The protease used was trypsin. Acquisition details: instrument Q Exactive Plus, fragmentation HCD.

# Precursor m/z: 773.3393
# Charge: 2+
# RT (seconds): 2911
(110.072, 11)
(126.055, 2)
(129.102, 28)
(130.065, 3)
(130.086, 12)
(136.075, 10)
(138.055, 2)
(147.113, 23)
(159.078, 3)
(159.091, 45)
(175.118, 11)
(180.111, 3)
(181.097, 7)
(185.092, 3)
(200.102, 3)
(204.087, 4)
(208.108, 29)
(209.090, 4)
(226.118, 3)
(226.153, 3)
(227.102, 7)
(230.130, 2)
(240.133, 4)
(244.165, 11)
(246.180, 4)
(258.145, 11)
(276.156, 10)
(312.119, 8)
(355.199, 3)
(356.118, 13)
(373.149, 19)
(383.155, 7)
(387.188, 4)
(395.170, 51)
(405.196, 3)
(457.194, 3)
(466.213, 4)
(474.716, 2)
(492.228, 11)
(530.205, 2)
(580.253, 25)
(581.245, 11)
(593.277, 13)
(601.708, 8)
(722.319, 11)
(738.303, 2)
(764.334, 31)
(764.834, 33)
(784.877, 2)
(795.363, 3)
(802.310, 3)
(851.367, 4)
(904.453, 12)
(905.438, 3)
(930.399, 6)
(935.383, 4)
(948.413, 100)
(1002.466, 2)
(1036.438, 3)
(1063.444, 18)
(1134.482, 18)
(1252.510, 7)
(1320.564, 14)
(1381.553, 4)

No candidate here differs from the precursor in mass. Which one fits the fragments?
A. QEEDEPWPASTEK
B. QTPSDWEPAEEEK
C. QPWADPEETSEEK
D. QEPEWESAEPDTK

Select C (QPWADPEETSEEK). Counting the matched b and y ions gives 2 for A, 3 for B, 13 for C and 1 for D.

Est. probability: 99%
Interpreted peaks:
948.413	y8
395.170	b3-NH3
159.091	immonium W
764.834	parent-NH3++
764.334	parent-H2O++
208.108	b2-H2O
129.102	y1-H2O
580.253	b5-H2O
147.113	y1
373.149	internal WAD
1063.444	y9
1134.482	y10
1320.564	y11
593.277	y5
130.086	y1-NH3
722.319	y6
581.245	b5-NH3
258.145	y2-H2O
492.228	y4
276.156	y2
227.102	internal PE
1252.510	b11-H2O
930.399	y8-H2O
209.090	b2-NH3
1381.553	b12-H2O
387.188	y3-H2O
935.383	b8-H2O
466.213	b4-NH3
851.367	y7
226.118	b2
1036.438	b9-H2O
457.194	internal PEET
405.196	y3
474.716	y8++